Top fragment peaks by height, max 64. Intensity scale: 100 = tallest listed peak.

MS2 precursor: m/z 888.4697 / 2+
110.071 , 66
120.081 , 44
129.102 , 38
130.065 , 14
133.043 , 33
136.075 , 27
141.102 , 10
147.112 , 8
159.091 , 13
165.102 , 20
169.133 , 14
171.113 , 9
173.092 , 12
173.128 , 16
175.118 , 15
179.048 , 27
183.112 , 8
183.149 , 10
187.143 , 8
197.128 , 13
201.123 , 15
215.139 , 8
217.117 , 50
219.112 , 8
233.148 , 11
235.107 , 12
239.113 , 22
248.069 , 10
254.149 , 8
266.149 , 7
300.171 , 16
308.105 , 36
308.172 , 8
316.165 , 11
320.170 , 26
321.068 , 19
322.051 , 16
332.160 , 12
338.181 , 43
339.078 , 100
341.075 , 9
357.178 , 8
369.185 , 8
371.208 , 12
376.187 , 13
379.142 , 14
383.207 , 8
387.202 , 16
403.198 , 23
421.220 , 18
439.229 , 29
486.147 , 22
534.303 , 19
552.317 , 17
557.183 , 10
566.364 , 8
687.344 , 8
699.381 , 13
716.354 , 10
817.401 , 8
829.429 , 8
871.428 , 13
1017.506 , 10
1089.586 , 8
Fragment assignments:
- y2 +TL, 233.148
- b2 +SL, 201.123
- b3 +H, 338.181
- b4 +T, 439.229
- b5 +L, 552.317
- b6 +F, 699.381
- b8 +GD, 871.428
- b12++, 687.344
- y2-H2O, 215.139
- b2-H2O, 183.112
- b3-H2O, 320.170
- b4-H2O, 421.220
- b5-H2O, 534.303
- a2, 173.128
- immonium H, 110.071
- immonium F, 120.081
- immonium C(cam), 133.043
Best hit: SLHTLFGDKLC[+57.0215]TVATL
Confidence: 0.99
Competing matches: none close
Modified residues: carbamidomethylation on C11
Formula: C79H130N20O24S
Calculated mass: 1774.9288 Da
Bonds covered: 8 of 15
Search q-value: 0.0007
Precursor neutral mass: 1774.925 Da
Termini: one end was not made by the enzyme
Residues the ladder does not order: S1-L2, G7-D8, K9-T12, V13-A14, T15-L16

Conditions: Species listed for the study: Mycobacterium tuberculosis and Homo sapiens. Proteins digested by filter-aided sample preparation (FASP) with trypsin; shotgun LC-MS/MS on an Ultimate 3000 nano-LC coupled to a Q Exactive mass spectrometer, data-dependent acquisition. Conditions of this sample: extract: FASP tryptic digest. The protein sample was treated with trypsin for digestion. Precursors were fragmented using HCD; instrument: Q Exactive.